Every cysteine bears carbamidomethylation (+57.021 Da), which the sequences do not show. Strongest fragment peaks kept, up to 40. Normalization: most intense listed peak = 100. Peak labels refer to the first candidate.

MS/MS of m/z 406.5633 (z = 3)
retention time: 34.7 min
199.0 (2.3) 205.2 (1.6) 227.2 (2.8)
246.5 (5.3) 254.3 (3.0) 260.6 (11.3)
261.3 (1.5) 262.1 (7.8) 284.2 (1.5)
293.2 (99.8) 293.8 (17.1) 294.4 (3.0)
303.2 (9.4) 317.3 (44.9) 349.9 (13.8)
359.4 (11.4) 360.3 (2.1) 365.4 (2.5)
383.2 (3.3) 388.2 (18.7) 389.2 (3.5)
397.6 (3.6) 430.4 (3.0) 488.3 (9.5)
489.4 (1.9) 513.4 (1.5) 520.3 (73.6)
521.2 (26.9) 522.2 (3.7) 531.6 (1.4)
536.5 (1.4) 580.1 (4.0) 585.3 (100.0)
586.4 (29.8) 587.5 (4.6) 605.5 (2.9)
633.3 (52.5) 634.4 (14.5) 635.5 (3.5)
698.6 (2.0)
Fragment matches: 359.4 is y3 +IAR | 488.3 is y4 +E | 585.3 is y5 +P | 293.2 is y5^2 | 349.9 is y6^2 +L | 254.3 is b2 +RP | 383.2 is b3 +E | 520.3 is b4 +H | 260.6 is b4^2 | 633.3 is b5 +L | 317.3 is b5^2 | 430.4 is b7^2 +PE | 360.3 is y3+i | 489.4 is y4+i | 521.2 is b4+i | 586.4 is y5+i | 634.4 is b5+i
Proposed sequence: RPEHLPEIAR
Certainty: secure, 99%
Lower-ranked matches: none found
Mods: none; Chemical formula: C53H88N18O15; Monoisotopic mass: 1216.6677 Da; Error: +0.3 ppm; Bonds covered: 6 of 9; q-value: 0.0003; Species: Thermaerobacillus caldiproteolyticus; Observed mass: 1216.668 Da; Order not shown by the fragments: R1-P2, I8-R10

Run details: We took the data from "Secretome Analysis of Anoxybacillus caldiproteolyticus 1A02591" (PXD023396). Derived from Thermaerobacillus caldiproteolyticus. Sample details: strain: 1A02591; material: culture supernatant (secretome); medium: casein medium (0.3% casein, 0.2% yeast extract, artificial seawater, pH 7.5); time: 12 h growth at 55°C; extract: TCA/acetone precipitated proteins, trypsin digest; genome: JAEILW000000000. Protease used: trypsin. Acquisition details: instrument LTQ Orbitrap Elite, fragmentation CID. MS2 resolution: low (0.5 m/z tolerance).